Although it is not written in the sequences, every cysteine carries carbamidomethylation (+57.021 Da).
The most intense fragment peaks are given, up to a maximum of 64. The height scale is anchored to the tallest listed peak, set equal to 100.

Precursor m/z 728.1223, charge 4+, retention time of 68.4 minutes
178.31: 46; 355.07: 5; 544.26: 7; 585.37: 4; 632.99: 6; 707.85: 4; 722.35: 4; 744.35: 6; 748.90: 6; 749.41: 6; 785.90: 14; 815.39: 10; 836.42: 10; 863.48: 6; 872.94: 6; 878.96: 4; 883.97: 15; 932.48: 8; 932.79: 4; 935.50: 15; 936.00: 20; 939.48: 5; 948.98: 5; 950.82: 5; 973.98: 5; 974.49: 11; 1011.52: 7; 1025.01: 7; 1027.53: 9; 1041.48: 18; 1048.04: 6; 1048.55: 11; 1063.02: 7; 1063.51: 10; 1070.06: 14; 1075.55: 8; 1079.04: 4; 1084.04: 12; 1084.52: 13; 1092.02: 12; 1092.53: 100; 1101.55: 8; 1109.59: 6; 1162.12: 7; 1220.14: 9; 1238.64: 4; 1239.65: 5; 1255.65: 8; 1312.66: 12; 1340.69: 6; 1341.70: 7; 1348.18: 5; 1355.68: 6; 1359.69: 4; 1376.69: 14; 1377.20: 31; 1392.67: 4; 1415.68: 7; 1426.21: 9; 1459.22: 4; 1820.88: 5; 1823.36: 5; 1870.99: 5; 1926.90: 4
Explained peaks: 872.94 y(16)++ | 744.35 z(7) | 815.39 z(8) | 1041.48 z(10) | 707.85 z(13)++ | 785.90 z(14)++ | 836.42 z(15)++ | 973.98 z(18)++ | 1075.55 b(20)++ | 863.48 c(8) | 1239.65 c(12) | 1340.69 c(13) | 748.90 c(14)++ | 878.96 c(16)++ | 935.50 c(17)++ | 1048.55 c(19)++ | 1162.12 c(21)++ | 1312.66 c(24)++ | 1348.18 c(25)++ | 1376.69 c(26)++ | 1092.53 y(20)-NH3++ | 1415.68 z(13)+H | 1238.64 c(12)-H | 749.41 c(14)++ isotope | 936.00 c(17)++ isotope | 1341.70 c(13) isotope | 1377.20 c(26)++ isotope
Rank 1: AALQVPEHTAFGTRYPLEPARDADAGR (confidence 99%)
Modified residues: none
Elemental formula: C127H197N39O40
Precursor mass error: +0.7 ppm
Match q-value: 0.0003
Species: Homo sapiens
Precursor neutral mass: 2908.460 Da
Stretches of unproven order: A1-H8, A10-F11, Y15-P16, E18-P19, D22-D24

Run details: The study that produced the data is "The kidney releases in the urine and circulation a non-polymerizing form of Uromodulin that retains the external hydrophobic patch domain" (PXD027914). Sample source (organism): Homo sapiens. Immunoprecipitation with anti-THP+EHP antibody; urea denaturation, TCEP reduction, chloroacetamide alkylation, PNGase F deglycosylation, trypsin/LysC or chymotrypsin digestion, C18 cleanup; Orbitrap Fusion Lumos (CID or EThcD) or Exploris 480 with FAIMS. Recorded for this sample: method: Orbitrap Fusion Lumos, trypsin digest, EThcD. Peptides were generated by digestion with trypsin. The spectra were recorded with EThcD fragmentation.